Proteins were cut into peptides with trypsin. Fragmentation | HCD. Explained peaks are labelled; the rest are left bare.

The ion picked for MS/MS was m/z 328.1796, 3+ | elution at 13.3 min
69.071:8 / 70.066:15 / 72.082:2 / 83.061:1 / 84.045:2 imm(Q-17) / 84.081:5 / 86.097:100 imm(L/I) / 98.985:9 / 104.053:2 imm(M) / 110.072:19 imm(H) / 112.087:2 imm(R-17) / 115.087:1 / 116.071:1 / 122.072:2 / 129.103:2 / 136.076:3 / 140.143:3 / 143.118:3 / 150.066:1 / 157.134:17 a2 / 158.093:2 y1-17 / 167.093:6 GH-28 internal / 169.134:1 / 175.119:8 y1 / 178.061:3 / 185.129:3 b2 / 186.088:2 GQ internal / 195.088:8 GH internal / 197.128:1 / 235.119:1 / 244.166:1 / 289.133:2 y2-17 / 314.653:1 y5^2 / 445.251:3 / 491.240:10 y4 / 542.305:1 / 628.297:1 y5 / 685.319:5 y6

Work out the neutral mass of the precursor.
981.517 Da, from (m/z − 1.00728) × 3.

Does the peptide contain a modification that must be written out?
No, nothing to report.

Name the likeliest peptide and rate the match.
IAIGHGQMR (confident)